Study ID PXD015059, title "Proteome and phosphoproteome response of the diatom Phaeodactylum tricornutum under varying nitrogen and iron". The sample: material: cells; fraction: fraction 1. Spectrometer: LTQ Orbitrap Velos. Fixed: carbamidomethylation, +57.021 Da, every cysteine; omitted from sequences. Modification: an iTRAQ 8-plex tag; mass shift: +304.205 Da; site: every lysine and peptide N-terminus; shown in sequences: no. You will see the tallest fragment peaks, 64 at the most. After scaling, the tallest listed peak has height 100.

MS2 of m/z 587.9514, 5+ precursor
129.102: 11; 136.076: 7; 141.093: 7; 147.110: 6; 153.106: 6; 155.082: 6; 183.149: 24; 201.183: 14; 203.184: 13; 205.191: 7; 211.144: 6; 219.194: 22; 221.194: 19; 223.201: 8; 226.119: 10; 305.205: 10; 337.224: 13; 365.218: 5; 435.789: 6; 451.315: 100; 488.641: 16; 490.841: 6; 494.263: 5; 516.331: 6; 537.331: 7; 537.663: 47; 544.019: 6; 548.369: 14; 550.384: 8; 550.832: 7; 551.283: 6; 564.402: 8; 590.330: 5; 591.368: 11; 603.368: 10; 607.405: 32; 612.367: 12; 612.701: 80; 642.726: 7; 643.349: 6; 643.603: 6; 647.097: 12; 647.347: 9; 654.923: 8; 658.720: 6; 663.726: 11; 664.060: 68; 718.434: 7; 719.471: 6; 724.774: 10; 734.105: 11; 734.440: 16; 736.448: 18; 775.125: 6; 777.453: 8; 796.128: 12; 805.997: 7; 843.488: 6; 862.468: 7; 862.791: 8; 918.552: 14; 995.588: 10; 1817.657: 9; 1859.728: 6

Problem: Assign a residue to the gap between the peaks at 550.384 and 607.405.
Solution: A residue mass of 57.021, that of glycine (G), matches the observed gap of 57.021.

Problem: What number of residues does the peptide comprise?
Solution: Peptide length = 15 residues.

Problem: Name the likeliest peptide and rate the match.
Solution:
- M[Oxidation]KFKFPQPGPIEGVK - firm

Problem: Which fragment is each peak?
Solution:
* 155.08 = internal PG
* 183.15 = internal PI-CO
* 211.14 = internal PI
* 226.12 = internal PQ
* 365.22 = internal PGPI
* 451.32 = y1+
* 488.64 = b4+++
* 494.26 = internal PGPIE
* 537.66 = b5+++
* 550.38 = y2+
* 550.83 = y8++
* 551.28 = internal PGPIEG
* 590.33 = internal PQPGPI
* 607.41 = y3+
* 612.70 = b7+++
* 664.06 = b9+++
* 718.43 = y4-H2O+
* 734.11 = b11+++
* 734.44 = b11+++ M+1
* 736.45 = y4+
* 796.13 = b13+++
* 806.00 = b5++
* 918.55 = b7++
* 995.59 = b9++

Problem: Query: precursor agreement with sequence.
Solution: The calculated m/z is 587.9561, so the error is -8.0 ppm.

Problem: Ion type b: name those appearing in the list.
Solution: b4, b5, b7, b9, b11 and b13.